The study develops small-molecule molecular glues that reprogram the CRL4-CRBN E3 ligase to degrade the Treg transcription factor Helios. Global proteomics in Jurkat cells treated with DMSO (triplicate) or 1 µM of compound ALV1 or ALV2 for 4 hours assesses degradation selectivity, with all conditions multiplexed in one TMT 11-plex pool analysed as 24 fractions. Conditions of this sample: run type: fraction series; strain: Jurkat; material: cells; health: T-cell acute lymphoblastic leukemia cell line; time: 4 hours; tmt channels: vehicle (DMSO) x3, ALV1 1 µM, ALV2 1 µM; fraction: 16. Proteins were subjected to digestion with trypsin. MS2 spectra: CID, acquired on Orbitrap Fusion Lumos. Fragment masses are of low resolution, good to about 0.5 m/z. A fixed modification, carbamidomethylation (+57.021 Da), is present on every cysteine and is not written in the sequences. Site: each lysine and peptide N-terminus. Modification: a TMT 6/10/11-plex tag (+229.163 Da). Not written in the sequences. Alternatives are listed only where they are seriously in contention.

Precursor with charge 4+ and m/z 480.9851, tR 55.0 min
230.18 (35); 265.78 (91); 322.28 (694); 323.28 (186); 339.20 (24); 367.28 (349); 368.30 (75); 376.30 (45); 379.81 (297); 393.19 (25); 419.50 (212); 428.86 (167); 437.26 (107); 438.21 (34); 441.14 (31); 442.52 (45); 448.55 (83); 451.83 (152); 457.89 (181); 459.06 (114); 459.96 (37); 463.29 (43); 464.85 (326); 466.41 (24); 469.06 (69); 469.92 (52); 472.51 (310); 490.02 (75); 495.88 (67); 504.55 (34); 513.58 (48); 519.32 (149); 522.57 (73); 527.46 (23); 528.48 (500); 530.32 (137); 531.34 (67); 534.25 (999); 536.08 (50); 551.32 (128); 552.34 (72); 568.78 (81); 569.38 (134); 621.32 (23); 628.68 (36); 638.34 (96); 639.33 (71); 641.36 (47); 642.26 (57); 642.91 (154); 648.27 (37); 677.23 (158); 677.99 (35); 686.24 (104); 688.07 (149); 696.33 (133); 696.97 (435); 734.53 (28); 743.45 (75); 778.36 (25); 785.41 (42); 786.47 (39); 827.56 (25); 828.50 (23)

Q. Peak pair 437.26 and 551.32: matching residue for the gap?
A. The residue matching the gap of 114.06 is asparagine (N), residue mass 114.04.

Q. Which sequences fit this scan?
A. HYPSIHGDFSNDFR
Conf.: 0.99

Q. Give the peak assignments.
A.
322.28	y2
437.26	y3
551.32	y4
638.34	y5
785.41	y6
464.85	y12+++
519.32	y13+++
367.28	b1
530.32	b2
265.78	b2++
827.56	b5
568.78	b8++
379.81	b8+++
428.86	b9+++
686.24	b10++
457.89	b10+++
621.32	y5-NH3
534.25	b12+++ or y4-NH3
696.33	y12++ or b4-H2O
368.30	b1 isotope
438.21	y3 isotope

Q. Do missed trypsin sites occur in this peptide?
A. It has none.

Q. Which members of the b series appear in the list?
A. b1, b2, b5, b8, b9 and b10.